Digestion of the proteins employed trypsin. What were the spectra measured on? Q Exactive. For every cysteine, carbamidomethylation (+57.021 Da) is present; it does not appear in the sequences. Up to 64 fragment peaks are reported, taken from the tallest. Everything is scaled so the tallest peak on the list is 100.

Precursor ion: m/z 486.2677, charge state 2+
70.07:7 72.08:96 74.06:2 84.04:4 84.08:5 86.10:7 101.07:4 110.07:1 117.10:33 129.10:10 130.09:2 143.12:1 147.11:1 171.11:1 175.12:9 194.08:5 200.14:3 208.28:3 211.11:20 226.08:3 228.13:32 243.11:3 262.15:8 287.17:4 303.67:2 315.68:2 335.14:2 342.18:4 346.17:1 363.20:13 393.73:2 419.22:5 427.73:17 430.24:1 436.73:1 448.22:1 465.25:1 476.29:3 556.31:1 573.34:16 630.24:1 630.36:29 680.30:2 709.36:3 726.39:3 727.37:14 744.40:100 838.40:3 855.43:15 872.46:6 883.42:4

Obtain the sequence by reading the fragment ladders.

A precursor at m/z 486.2677 with charge 2+ means a neutral mass of 970.521 Da.

The y ions, taken from the C-terminus, build up from water plus a proton (19.018):
y1 175.12: +156.10 = R
y2 262.15: +87.03 = S
y3 363.20: +101.05 = T
y4 476.29: +113.09 = L/I
y5 573.34: +97.05 = P
y6 630.36: +57.02 = G
y7 744.40: +114.04 = N
y8 872.46: +128.06 = Q
From the final y ion to the whole peptide (MH+): 99.07 = V

The b series is read from the N-terminus and starts from a proton (1.007):
b2 228.13: +227.12 = a gap that could be A + R, or L/I + N, or Q + V
b3 342.18: +114.05 = N

The peptide comes out as VQNGPLTSR, calculated mass 970.520 Da. The masses do not tell L from I, so that choice is not read from the ladders.

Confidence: 0.99
Fragment ions: 70.07 [imm(P)]; 72.08 [imm(V)]; 74.06 [imm(T)]; 84.04 [imm(Q-NH3)]; 86.10 [imm(L/I)]; 101.07 [imm(Q)]; 175.12 [y1]; 200.14 [a2]; 211.11 [b2-NH3]; 228.13 [b2]; 243.11 [int(QN)]; 262.15 [y2]; 287.17 [y5^2]; 315.68 [y6^2]; 342.18 [b3]; 346.17 [y3-NH3]; 363.20 [y3]; 427.73 [y8-H2O^2]; 436.73 [y8^2]; 476.29 [y4]; 556.31 [y5-NH3]; 573.34 [y5]; 630.36 [y6]; 726.39 [y7-H2O]; 727.37 [y7-NH3]; 744.40 [y7]; 855.43 [y8-NH3]; 872.46 [y8]